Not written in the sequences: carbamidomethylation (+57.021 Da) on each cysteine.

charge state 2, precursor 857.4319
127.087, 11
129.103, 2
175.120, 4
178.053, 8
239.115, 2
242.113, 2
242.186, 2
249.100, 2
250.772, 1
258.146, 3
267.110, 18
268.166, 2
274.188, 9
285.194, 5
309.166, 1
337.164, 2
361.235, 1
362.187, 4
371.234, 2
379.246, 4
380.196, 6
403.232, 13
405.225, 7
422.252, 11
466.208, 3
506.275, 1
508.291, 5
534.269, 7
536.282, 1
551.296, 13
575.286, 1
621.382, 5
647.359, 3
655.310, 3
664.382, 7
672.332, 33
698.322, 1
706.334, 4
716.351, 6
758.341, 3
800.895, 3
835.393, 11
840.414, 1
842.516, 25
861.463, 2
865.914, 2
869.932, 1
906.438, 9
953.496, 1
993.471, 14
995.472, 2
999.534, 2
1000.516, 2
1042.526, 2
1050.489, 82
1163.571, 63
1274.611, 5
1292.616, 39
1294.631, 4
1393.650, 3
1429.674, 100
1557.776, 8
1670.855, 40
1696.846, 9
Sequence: IK[Carbamyl]HEIGSAYPGDEVR, medium, 80%; [Carbamyl]-IKHEIGSAYPGDEVR, very low, 10%
The site of the modification is ambiguous.
Fragment matches (top candidate):
175.120  y1
239.115  int. HE-CO
249.100  int. HE-H2O
258.146  int. IGS
267.110  int. HE
268.166  b2-NH3
274.188  y2
285.194  b2
309.166  int. K[Carbamyl]H
380.196  int. HEI
403.232  y3
405.225  b3-NH3
422.252  b3
534.269  b4-NH3
551.296  b4
575.286  y5
647.359  b5-NH3
655.310  y6-NH3
664.382  b5
672.332  y6
706.334  y13-H2O++
800.895  y14++
835.393  y7
861.463  b8-H2O
906.438  y8
993.471  y9
1042.526  b9
1050.489  y10
1163.571  y11
1274.611  y12-H2O
1292.616  y12
1429.674  y13

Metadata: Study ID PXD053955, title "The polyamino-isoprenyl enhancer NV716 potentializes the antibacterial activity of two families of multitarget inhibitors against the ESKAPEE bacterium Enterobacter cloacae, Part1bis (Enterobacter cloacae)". The sample was taken from Enterobacter cloacae. Conditions of this sample: strain: ATCC 23355; material: cell lysate; extract: streptavidin enrichment of click-labelled proteins. The digest was prepared with trypsin. MS instrument: Q Exactive Plus. Fragments with a clear isotope pattern were recalculated as singly charged ions.